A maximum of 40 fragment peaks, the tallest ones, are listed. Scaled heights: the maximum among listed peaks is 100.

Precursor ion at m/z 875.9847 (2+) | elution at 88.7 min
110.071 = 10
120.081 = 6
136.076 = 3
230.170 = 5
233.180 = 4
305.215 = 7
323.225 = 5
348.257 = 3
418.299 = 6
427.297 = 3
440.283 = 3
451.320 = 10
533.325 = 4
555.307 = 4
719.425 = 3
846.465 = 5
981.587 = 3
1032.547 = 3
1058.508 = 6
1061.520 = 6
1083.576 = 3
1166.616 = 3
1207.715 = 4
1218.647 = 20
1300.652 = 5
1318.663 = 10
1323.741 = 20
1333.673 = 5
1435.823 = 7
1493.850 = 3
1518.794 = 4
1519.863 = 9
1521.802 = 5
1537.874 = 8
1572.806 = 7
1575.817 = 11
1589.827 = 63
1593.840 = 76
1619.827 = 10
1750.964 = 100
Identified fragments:
- y1, 451.320
- y4, 846.465
- y5, 1032.547
- y7, 1218.647
- y8, 1333.673
- b1, 418.299
- b2, 533.325
- b4, 719.425
- b8, 1300.652
- parent, 1750.964
- imm(F), 120.081
- whole tag, 305.215
Rank 1: [TMTpro]-IDSVWPFEK[TMTpro] with a sodium ion in place of a proton (+21.982 Da); the site is not settled
Confidence: low, 40%
Lower-ranked matches: another sequence or form (low, 60%)
Measured neutral mass: 1749.955 Da

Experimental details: This one is from Rattus norvegicus. Recorded for this sample: material: hippocampus; time: aged (70 weeks old at start); tmt mix: ethanol gavage and water gavage rats; fraction: 12. Proteins were digested with trypsin. Recorded on Q Exactive HF.